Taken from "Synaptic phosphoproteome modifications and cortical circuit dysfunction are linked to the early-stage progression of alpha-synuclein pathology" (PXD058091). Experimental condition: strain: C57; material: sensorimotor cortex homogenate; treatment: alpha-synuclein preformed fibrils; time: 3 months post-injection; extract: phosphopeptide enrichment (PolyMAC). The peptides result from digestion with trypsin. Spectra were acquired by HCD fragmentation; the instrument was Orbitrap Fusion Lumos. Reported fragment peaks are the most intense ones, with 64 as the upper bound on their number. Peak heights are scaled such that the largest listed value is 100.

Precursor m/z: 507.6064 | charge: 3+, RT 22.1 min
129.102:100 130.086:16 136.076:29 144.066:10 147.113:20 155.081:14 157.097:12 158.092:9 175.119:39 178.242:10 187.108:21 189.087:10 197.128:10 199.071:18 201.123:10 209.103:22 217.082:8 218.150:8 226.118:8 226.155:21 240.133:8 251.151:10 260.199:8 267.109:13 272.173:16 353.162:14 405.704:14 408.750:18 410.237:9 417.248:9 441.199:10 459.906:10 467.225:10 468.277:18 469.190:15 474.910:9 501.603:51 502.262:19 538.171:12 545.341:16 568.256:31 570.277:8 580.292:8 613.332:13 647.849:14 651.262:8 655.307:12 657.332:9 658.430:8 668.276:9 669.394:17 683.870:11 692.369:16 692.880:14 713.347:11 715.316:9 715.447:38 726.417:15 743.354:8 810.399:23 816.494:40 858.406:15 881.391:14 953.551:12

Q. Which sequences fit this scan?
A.
- HAEMVHTGLKLER [99%]

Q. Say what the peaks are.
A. [(158.092, "y1-NH3"), (175.119, "y1"), (209.103, "b2"), (353.162, "b6++"), (408.750, "y7++"), (417.248, "y3"), (468.277, "y8-H2O++"), (469.190, "b4"), (501.603, "precursor-H2O+++"), (545.341, "y4"), (568.256, "b5"), (647.849, "y11-H2O++"), (658.430, "y5"), (683.870, "y12-NH3++"), (692.369, "y12++"), (715.447, "y6"), (816.494, "y7"), (953.551, "y8")]

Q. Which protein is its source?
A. Adenylyl cyclase-associated protein 1 (Cap1, P40124), residues 71 to 83.